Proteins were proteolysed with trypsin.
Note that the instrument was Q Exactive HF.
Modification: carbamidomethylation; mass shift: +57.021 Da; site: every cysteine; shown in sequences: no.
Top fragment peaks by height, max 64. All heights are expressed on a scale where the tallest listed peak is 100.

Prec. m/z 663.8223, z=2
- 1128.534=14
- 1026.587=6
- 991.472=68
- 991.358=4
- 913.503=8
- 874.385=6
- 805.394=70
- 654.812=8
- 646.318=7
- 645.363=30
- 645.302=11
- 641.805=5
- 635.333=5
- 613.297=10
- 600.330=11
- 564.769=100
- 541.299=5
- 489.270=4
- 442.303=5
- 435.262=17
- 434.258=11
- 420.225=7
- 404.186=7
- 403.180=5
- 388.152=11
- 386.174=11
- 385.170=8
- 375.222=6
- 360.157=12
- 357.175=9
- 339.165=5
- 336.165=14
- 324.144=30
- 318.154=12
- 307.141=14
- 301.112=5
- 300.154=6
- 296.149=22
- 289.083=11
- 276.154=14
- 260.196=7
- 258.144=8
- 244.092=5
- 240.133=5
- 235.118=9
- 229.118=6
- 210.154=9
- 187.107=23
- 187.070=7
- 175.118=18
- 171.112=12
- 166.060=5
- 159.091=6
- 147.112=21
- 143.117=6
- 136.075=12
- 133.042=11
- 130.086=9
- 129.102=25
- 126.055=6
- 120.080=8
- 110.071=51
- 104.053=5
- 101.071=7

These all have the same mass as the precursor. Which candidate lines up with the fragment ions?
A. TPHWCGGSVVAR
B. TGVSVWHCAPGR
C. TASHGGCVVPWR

TPHWCGGSVVAR, listed as A. b and y ions matched in the spectrum: 8 for A, 3 for B and 2 for C.

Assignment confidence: 99%
Fragment assignments:
  175.118 y1
  645.363 y7
  805.394 y8
  991.472 y9
  1128.534 y10
  564.769 y10(2+)
  613.297 y11(2+)
  336.165 b3
  318.154 b3-H2O
  171.112 a2
  654.812 parent-H2O(2+)
  187.107 int SV
  235.118 int PH
  296.149 int HW-CO
  324.144 int HW
  110.071 imm(H)
  133.042 imm(C(cam))
  159.091 imm(W)